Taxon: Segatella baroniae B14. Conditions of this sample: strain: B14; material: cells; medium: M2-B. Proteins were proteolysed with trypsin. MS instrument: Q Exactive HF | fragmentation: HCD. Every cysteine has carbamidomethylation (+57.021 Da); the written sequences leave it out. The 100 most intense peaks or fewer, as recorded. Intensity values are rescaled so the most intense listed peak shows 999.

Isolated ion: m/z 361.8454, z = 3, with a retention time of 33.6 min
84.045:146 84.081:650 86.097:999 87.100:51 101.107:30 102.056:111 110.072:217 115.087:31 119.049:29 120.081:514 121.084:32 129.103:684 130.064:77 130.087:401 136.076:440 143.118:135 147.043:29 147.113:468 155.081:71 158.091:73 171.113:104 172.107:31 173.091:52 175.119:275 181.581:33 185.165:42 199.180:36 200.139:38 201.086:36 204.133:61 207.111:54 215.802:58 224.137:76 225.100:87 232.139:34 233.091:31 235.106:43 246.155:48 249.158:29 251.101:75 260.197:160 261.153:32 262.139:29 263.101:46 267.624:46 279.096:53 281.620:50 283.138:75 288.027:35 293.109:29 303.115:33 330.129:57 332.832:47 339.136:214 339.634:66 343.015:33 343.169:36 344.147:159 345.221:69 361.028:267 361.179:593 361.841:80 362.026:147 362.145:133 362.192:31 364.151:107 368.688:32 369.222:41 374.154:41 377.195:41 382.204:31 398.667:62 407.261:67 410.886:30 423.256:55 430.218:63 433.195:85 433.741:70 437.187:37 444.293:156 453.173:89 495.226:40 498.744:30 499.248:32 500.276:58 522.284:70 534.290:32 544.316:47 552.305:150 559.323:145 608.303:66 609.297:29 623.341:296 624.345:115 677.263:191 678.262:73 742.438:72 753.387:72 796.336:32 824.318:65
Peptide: SHHAEDFLK
Probability: 0.99
Mods: none | Chemical formula: C48H70N14O15 | Monoisotopic mass: 1082.5145 Da | Error: -0.1 ppm | Explained intensity: 52% | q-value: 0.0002 | From protein: Translation initiation factor IF-2 (infB, D8DXH9) | Residues: 81-89 | Residues the ladder does not order: none
Fragment ions: imm(E-H2O) (84.045), imm(K-NH3) (84.081), imm(L/I) (86.097), imm(L/I) iso1 (87.100), imm(K) (101.107), imm(E) (102.056), imm(H) (110.072), imm(F) (120.081), imm(F) iso1 (121.084), y1-H2O (129.103), y1-NH3 (130.087), y1 (147.113), b3++ (181.581), y3++ (204.133), b2 (225.100), y2 (260.197), b5++ (281.620), b6-H2O++ (330.129), y8+++ (332.832), b6++ (339.136), b3-H2O (344.147), p+++ (361.841), y3 (407.261), y7++ (430.218), b4 (433.195), internal HAED (453.173), y8++ (498.744), y8++ iso1 (499.248), y4 (522.284), b6 (677.263), b6 iso1 (678.262), a7 (796.336), b7 (824.318)